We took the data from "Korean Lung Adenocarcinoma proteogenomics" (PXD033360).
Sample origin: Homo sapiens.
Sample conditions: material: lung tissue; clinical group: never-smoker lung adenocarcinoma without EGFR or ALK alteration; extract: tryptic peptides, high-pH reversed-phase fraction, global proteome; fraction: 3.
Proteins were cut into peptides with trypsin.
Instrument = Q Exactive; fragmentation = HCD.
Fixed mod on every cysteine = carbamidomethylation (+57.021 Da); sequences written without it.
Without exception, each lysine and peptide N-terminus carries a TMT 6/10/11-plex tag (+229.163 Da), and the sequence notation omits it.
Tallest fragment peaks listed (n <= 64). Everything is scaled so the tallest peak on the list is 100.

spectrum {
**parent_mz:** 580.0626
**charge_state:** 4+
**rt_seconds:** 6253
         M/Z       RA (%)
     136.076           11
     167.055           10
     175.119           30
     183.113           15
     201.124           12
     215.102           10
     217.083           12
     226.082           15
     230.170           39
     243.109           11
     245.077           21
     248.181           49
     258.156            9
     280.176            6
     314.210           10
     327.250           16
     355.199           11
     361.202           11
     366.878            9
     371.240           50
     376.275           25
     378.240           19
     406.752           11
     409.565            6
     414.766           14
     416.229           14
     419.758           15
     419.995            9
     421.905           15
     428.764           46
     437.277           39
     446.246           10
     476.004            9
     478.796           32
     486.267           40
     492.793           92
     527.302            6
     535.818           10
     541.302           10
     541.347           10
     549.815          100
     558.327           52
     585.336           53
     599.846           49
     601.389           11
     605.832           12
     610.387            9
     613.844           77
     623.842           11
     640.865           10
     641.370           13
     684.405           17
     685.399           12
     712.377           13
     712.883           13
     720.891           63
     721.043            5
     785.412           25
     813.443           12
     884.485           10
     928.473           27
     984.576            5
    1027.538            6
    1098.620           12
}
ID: RLQQTQNQVDEVVDIM(+15.99)R (confidence 90%)
PTMs: oxidation on M16
Chemical formula: C93[13C]4H166N29[15N]O33S
Intensity explained: 57%
Bonds covered: 10 of 16
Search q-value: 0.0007
Protein match: Vesicle-associated membrane protein 3 (VAMP3, Q15836)
Species: Homo sapiens
Stretches of unproven order: R1-Q3, V9-D10, D14-M16
Annotation:
y1: 175.12
tag ion: 230.17
y2-CH4SO: 258.16
b3^2: 314.21
y3-CH4SO: 371.24
b4^2: 378.24
b5-H2O^2: 419.76
b5^2: 428.76
y4-CH4SO: 486.27
b6^2: 492.79
b7-NH3^2: 541.30
b7^2: 549.82
y5-CH4SO: 585.34
b3-NH3: 610.39
b8^2: 613.84
y6-CH4SO: 684.41
b10-NH3^2: 712.38
b10-NH3^2 M+1: 712.88
b10^2: 720.89
b11^2: 785.41
y7-CH4SO: 813.44
b13^2: 884.49
y8-CH4SO: 928.47
b6: 984.58
y9-CH4SO: 1027.54
b7: 1098.62